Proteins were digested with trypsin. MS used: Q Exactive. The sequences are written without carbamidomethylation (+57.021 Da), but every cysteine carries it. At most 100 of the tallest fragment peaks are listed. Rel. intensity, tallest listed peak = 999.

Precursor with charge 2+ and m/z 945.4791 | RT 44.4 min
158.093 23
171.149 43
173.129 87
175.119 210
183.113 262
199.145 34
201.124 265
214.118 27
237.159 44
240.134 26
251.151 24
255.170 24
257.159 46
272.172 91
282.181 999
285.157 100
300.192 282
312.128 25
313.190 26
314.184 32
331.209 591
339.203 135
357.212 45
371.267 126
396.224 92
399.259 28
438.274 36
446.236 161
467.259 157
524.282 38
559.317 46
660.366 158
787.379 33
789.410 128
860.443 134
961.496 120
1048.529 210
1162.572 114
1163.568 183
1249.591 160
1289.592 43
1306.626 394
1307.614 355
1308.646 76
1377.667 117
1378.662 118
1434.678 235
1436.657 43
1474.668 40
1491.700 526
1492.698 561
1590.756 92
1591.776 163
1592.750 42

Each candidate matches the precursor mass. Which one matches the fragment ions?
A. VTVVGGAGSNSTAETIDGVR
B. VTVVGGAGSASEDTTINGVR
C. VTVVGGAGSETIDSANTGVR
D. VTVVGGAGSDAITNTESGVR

A
Matched b and y ion counts: 19 for A, 12 for B, 12 for C and 13 for D.

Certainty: 0.99
Peak assignments: 158.093 -> y1-NH3; 171.149 -> internal-VV-CO; 173.129 -> a2; 175.119 -> y1; 183.113 -> b2-H2O; 199.145 -> internal-VV; 201.124 -> b2; 214.118 -> internal-VGG; 257.159 -> y2-NH3; 282.181 -> b3-H2O; 285.157 -> internal-VGGA; 300.192 -> b3; 314.184 -> y3-NH3; 331.209 -> y3; 357.212 -> internal-TVVG; 371.267 -> a4; 399.259 -> b4; 438.274 -> b5-H2O; 446.236 -> y4; 559.317 -> y5; 660.366 -> y6; 787.379 -> y17-NH3++; 789.410 -> y7; 860.443 -> y8; 961.496 -> y9; 1048.529 -> y10; 1162.572 -> y11; 1249.591 -> y12; 1289.592 -> y13-NH3; 1306.626 -> y13; 1377.667 -> y14; 1378.662 -> y14 isotope; 1434.678 -> y15; 1474.668 -> y16-NH3; 1491.700 -> y16; 1492.698 -> y16 isotope; 1590.756 -> y17